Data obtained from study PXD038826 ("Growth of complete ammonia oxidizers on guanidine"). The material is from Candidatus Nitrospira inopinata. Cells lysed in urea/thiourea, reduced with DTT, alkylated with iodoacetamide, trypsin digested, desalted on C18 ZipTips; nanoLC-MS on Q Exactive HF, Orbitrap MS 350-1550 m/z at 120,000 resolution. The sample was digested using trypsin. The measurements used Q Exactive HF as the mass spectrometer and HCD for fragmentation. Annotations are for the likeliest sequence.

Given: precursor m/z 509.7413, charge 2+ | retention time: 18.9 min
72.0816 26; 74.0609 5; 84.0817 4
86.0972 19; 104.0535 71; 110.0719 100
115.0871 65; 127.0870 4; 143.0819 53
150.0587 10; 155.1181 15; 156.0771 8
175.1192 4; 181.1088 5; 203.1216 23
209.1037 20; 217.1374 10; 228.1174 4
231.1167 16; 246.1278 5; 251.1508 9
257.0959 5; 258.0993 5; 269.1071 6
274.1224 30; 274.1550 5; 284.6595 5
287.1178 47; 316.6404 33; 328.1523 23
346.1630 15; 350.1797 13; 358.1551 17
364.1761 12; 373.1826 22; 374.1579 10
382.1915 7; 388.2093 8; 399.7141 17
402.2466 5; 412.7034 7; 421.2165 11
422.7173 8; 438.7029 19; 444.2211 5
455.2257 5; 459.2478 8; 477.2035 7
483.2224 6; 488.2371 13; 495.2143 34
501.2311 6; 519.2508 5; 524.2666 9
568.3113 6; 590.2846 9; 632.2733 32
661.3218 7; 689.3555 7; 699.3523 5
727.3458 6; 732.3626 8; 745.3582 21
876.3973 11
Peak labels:
150.06 → y(1)
287.12 → y(2)
358.16 → y(3)
495.21 → y(4)
632.27 → y(5)
316.64 → y(5)²⁺
745.36 → y(6)
373.18 → y(6)²⁺
876.40 → y(7)
438.70 → y(7)²⁺
143.08 → b(1)
274.12 → b(2)
524.27 → b(4)
661.32 → b(5)
732.36 → b(6)
269.11 → y(2)-H2O
477.20 → y(4)-H2O
115.09 → a(1)
246.13 → a(2)
501.23 → precursor-NH3²⁺
181.11 → int. HA-CO
209.10 → int. HA
251.15 → int. LH
346.16 → int. HHA
382.19 → int. MLH
388.21 → int. LHH
459.25 → int. LHHA
483.22 → int. HHAH
519.25 → int. MLHH
72.08 → imm V
86.10 → imm L/I
104.05 → imm M
110.07 → imm H
ID: [Carbamyl]-VMLHHAHM (confidence 90%)
Molecular formula: C43H67N15O10S2
Calculated monoisotopic mass: 1017.4637 Da
Precursor error: +4.3 ppm
Share of listed intensity explained: 73%
Residues whose order the peaks leave open: none